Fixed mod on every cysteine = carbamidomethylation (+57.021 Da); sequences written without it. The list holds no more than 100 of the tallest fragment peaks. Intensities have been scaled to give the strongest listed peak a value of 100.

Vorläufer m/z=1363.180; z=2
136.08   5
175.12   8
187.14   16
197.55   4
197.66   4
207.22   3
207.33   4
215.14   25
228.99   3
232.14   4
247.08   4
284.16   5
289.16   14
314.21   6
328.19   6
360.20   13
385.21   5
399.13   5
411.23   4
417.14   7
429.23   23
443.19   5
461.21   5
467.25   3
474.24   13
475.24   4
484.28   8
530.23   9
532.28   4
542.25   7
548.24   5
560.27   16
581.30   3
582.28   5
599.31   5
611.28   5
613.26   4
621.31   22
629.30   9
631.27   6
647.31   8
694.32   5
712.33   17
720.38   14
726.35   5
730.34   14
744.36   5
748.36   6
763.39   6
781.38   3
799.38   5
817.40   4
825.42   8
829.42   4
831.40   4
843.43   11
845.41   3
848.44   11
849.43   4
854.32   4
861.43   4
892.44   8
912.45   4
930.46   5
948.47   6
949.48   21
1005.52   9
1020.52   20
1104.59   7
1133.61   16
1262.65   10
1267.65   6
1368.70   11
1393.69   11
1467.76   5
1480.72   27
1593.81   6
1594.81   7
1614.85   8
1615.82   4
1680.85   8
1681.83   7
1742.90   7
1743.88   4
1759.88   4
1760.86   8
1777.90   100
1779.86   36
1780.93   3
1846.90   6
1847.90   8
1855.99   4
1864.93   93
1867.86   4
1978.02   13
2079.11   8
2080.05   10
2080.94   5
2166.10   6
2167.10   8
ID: no peptide assigned

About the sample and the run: Sample conditions: organism: Metallosphaera javensis and Candidatus Micrarchaeota ARM-1; material: whole cells; treatment: co-culture with symbiont ARM-1. Cleavage enzyme: trypsin. Fragmentation by HCD; spectra measured on Orbitrap Exploris 480.